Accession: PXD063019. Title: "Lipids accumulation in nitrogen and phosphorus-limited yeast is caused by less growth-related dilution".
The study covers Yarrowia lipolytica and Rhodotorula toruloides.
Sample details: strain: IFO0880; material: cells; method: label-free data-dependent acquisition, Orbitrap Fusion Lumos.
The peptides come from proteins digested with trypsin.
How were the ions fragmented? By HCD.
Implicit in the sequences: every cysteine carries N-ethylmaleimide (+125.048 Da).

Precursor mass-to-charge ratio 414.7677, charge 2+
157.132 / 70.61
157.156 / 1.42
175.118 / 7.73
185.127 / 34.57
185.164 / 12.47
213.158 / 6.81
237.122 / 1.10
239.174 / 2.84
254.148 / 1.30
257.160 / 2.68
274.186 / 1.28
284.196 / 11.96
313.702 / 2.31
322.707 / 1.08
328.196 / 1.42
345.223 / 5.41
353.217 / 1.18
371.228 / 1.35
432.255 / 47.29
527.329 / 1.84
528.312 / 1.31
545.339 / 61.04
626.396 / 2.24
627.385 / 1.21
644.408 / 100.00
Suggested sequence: AIVLSAVR (prob. 99%)
Observed mass: 827.521 Da | Order taken from the database: A1-I2
Peak labels:
a2: 157.132
y1: 175.118
b2: 185.127
int. IV-CO: 185.164
int. IV: 213.158
y2-NH3: 257.160
y2: 274.186
b3: 284.196
y6-H2O^2+: 313.702
y6^2+: 322.707
y3-NH3: 328.196
y3: 345.223
int. VLSA: 371.228
y4: 432.255
y5-H2O: 527.329
y5-NH3: 528.312
y5: 545.339
y6-H2O: 626.396
y6-NH3: 627.385
y6: 644.408